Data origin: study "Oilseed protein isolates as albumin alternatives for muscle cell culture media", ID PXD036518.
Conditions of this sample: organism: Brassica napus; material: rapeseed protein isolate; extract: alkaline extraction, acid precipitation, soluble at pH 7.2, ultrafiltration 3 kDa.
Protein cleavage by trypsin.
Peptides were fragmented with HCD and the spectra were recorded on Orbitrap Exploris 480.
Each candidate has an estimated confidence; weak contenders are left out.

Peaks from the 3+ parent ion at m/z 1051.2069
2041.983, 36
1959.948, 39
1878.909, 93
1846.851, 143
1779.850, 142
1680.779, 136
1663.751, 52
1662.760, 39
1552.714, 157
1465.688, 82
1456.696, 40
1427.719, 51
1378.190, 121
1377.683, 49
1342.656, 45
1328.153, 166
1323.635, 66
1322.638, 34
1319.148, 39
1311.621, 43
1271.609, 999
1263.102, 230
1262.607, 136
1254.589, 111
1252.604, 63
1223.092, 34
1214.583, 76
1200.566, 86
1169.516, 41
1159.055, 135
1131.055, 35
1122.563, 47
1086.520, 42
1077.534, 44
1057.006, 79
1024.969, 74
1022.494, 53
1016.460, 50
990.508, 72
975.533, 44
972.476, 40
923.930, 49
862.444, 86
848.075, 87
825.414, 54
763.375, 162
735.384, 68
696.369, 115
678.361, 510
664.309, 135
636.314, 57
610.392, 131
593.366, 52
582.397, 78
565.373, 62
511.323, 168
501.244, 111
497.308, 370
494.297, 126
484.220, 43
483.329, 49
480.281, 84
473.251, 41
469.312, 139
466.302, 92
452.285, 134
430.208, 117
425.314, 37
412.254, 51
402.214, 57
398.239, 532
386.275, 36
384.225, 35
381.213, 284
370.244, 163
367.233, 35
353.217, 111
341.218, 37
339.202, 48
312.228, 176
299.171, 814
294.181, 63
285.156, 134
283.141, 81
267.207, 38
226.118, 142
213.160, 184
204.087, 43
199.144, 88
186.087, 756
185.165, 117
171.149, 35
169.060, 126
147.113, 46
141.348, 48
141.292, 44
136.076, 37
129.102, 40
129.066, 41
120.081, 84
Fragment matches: 120.081 -> F immonium, 129.102 -> y1-H2O, 136.076 -> Y immonium, 147.113 -> y1, 169.060 -> b2-NH3, 171.149 -> VV-CO internal, 185.165 -> LV-CO internal, 186.087 -> b2, 199.144 -> VV internal, 213.160 -> LV internal, 226.118 -> PQ internal, 283.141 -> PQG internal, 294.181 -> y2, 299.171 -> b3, 312.228 -> LVV internal, 339.202 -> IPQ internal, 341.218 -> QLV internal, 370.244 -> a4, 381.213 -> y3, 398.239 -> b4, 425.314 -> LVVI internal, 430.208 -> PQGF internal, 469.312 -> a5, 480.281 -> b5-NH3, 494.297 -> y4, 497.308 -> b5, 501.244 -> PQGFA internal, 582.397 -> a6, 593.366 -> b6-NH3, 610.392 -> b6, 664.309 -> PQGFAY internal, 678.361 -> y5-H2O, 696.369 -> y5, 825.414 -> y6, 972.476 -> y7, 1057.006 -> y17++, 1086.520 -> y8, 1159.055 -> y19++, 1200.566 -> y9, 1223.092 -> y20++, 1262.607 -> y21-H2O++, 1263.102 -> y21-NH3++, 1271.609 -> y21++, 1319.148 -> y22-H2O++, 1328.153 -> y22++, 1377.683 -> y23++, 1378.190 -> y23++ iso1, 1465.688 -> y11, 1552.714 -> y12, 1662.760 -> y13-H2O, 1663.751 -> y13-NH3, 1680.779 -> y13, 1779.850 -> y14, 1878.909 -> y15, 2041.983 -> y16
Proposed peptide: GQLVVIPQGFAYVVQSHQNNFEW(ox)ISFK, probability 75%; something else, probability 25%
Observed mass: 3150.599 Da